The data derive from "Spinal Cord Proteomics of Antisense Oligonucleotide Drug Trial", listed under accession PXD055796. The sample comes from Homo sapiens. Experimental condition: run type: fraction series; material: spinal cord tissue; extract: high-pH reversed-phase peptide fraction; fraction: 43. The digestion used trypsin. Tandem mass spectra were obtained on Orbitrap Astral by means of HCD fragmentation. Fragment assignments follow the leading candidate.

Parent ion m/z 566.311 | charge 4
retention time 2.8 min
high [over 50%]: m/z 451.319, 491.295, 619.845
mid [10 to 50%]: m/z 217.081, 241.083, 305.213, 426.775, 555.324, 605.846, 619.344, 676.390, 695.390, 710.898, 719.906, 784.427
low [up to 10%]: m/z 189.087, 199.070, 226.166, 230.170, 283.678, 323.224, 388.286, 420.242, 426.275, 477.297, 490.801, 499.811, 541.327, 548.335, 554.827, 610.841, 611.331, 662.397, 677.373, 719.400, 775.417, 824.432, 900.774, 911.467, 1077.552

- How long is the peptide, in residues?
  The peptide has 11 residues.

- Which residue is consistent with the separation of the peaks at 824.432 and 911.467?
  Observed 87.035, residue mass 87.032, matched to serine (S).

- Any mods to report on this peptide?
  Yes. Reportable: a TMTpro tag on the N-terminus, a TMTpro tag on K2 and a TMTpro tag on K11.

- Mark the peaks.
  451.319 y1, 226.166 y1(2+), 283.678 y2(2+), 695.390 y3, 824.432 y4, 911.467 y5, 420.242 b1, 426.775 b2(2+), 491.295 b3(2+), 555.324 b4(2+), 619.845 b5(2+), 676.390 b6(2+), 719.906 b7(2+), 784.427 b8(2+), 548.335 y2-18, 677.373 y3-18, 610.841 b5-18(2+), 611.331 b5-17(2+), 710.898 b7-18(2+), 775.417 b8-18(2+), 189.087 internal SE-28, 199.070 internal SE-18, 217.081 internal SE, 305.213 tag ion

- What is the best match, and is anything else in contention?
  (+304.21)-DK(+304.21)EQELSEEDK(+304.21)
Posterior probability: 99%

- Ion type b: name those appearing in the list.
  b1, b2, b3, b4, b5, b6, b7 and b8.

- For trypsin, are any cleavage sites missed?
  n = 1; after K2.